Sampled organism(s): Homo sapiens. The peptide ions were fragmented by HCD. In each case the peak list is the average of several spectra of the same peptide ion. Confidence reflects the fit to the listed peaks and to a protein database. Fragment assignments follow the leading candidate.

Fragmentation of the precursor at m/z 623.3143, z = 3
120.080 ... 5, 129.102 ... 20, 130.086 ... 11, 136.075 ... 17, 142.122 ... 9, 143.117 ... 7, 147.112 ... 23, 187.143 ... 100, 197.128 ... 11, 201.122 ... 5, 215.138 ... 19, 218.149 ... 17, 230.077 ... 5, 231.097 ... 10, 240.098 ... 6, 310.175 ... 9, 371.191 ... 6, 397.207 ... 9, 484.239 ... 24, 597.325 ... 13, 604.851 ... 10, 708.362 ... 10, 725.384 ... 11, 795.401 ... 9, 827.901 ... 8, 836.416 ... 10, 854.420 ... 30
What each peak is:
  147.112 y1 +K
  310.175 y2 +Y
  397.207 y3 +S
  484.239 y4 +S
  597.325 y5 +I
  725.384 y6 +Q
  854.420 y7 +E
  215.138 b2 +LT
  129.102 y1-H2O
  130.086 y1-NH3
  708.362 y6-NH3
  836.416 y7-H2O
  197.128 b2-H2O
  187.143 a2
  201.122 internal-IS
  230.077 internal-DN
  231.097 internal-TE
  371.191 internal-IEQ
  136.075 immonium Y
Assignment: LTTEIDNNIEQISSYK
Match probability: 99%
Molecular formula: C80H130N20O31 | Monoisotopic mass: 1866.9211 Da | Backbone bonds with an ion: 8 of 15 | From protein: Keratin, type I cytoskeletal 10 (KRT10, P13645)